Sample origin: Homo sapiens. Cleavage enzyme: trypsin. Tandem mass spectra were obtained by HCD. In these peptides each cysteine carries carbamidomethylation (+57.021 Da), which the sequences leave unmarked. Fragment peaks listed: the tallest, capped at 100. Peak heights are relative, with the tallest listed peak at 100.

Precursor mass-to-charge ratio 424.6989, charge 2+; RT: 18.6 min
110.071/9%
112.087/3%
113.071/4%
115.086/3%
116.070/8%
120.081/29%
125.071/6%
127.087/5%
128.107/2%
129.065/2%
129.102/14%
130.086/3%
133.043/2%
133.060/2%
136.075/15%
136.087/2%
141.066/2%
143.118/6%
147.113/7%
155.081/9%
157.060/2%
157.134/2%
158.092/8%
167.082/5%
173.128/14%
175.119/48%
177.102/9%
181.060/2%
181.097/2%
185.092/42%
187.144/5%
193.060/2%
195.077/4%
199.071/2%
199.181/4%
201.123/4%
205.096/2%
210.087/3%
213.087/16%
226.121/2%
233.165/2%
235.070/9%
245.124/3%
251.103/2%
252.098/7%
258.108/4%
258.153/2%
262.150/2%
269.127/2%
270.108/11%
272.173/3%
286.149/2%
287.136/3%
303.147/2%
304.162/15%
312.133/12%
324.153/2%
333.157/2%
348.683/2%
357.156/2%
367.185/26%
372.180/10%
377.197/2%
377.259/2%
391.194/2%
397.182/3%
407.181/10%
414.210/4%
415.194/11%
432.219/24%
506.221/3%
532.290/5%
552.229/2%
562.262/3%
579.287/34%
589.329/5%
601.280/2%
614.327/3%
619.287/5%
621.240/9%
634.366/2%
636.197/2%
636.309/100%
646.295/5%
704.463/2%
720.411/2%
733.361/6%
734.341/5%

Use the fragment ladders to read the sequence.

The 2+ precursor ion, m/z 424.6989, has neutral mass 847.383 Da.

y ions in order from the C-terminus, measured from water plus a proton (19.018):
y1 175.119: +156.101 = R
y2 304.162: +129.043 = E
y3 432.219: +128.057 = Q
y4 579.287: +147.068 = F
y5 636.309: +57.022 = G
y6 733.361: +97.052 = P
From the last y ion to the intact peptide (MH+): 115.03 = D

b-ion ladder, read starting at the N-terminus, from a single proton (1.007):
b2 213.087: +212.080 = a gap (could be D + P, in either order)
b3 270.108: +57.021 = G

The peptide assignment is DPGFQER, for which the calculated mass is 847.382 Da.

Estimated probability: 0.99
Marked peaks:
175.119: y1 +R
304.162: y2 +E
432.219: y3 +Q
579.287: y4 +F
636.309: y5 +G
733.361: y6 +P
367.185: y6 2+
213.087: b2 +DP
270.108: b3 +G
158.092: y1-NH3
286.149: y2-H2O
287.136: y2-NH3
414.210: y3-H2O
415.194: y3-NH3
562.262: y4-NH3
619.287: y5-NH3
195.077: b2-H2O
252.098: b3-H2O
185.092: a2
127.087: internal PG-CO
155.081: internal PG
177.102: internal GF-CO
205.096: internal GF
258.108: internal QE
333.157: internal GFQ
112.087: immonium R-NH3
120.081: immonium F